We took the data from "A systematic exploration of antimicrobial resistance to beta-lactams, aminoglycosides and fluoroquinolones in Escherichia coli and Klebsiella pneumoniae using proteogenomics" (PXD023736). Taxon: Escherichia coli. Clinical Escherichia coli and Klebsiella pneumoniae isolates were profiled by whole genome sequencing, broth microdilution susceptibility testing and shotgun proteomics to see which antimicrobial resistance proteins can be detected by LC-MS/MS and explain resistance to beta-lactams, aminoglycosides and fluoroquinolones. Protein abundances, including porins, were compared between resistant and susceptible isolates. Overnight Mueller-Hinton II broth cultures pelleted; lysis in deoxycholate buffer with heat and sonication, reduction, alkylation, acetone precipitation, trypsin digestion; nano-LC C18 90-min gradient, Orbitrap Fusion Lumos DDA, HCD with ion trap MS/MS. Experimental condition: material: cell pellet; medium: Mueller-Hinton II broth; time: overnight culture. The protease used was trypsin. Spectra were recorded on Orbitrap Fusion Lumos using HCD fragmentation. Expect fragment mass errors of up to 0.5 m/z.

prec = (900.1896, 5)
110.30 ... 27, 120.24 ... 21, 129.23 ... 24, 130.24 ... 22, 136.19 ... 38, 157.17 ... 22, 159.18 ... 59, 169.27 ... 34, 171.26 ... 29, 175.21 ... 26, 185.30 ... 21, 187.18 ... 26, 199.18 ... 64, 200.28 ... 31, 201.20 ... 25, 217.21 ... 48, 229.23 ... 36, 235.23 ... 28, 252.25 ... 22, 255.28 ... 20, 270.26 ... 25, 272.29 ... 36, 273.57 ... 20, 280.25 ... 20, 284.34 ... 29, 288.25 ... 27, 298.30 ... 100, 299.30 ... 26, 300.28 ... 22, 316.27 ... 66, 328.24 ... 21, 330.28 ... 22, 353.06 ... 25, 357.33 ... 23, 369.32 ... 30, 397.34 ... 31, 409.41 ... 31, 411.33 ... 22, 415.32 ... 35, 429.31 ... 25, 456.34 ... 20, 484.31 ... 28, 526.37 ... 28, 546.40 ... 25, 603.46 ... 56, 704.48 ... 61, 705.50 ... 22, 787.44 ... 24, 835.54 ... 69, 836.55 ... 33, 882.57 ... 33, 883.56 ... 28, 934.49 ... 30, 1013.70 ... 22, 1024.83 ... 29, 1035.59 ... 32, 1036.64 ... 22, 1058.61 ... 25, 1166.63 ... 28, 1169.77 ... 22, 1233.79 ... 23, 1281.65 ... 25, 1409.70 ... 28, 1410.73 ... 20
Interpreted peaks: y1 +R = 175.21, y3 +SF = 409.41, y4 +H = 546.40, y5 +G = 603.46, y6 +T = 704.48, y6^2 = 353.06, y7 +M = 835.54, y8 +V = 934.49, y9 +T = 1035.59, y10 +M = 1166.63, y11 +D = 1281.65, y12 +Q = 1409.70, y21^2 = 1233.79, b2 +ES = 217.21, b3 +V = 316.27, b4 +V = 415.32, y1-18 = 157.17, b2-18 = 199.18, b3-18 = 298.30, b4-18 = 397.34, b5-18 = 526.37, a3 = 288.25, imm. H = 110.30, imm. F = 120.24, imm. W = 159.18, y6+i = 705.50, y7+i = 836.55, y9+i = 1036.64, y12+i = 1410.73
Top candidate: ESVVEWLMTNHPHDC[+57.0215]PVC[+57.0215]EEGGNC[+57.0215]HLQDMTVMTGHSFR
Conf.: 90%
Also possible: n/a
Elemental formula: C187H282N56O62S6; Precursor mass error: +3.5 ppm; Explained intensity: 54%; Bond coverage: 15 of 37; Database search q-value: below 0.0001; Protein: NADH-quinone oxidoreductase subunit G (nuoG, Q8XCX2); Taxon: Escherichia coli